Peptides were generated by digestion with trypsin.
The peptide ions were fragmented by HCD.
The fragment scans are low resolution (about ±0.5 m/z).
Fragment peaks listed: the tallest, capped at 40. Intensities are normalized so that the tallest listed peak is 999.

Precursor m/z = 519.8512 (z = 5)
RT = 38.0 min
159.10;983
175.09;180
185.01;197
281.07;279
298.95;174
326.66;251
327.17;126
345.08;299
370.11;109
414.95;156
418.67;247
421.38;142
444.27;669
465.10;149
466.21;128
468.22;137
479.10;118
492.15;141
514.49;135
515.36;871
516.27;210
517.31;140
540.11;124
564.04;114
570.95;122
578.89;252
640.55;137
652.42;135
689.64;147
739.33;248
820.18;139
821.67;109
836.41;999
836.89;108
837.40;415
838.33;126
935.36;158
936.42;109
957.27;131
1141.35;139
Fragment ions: 175.09 y1, 345.08 y3, 444.27 y4, 515.36 y5, 652.42 y6, 326.66 y6++, 739.33 y7, 370.11 y7++, 836.41 y8, 418.67 y8++, 935.36 y9, 468.22 y9++, 327.17 y3-H2O, 516.27 y5 isotope, 936.42 y9 isotope
Candidates, best first:
  [+57.0215]-KSVDDYQEC[+57.0215]YLAMVPSHAVVAR | 15%
  KSVDDYQEC[+57.0215]YLAM[+57.0215]VPSHAVVAR | 10%
  another sequence or form | 75%
Measured neutral mass: 2594.220 Da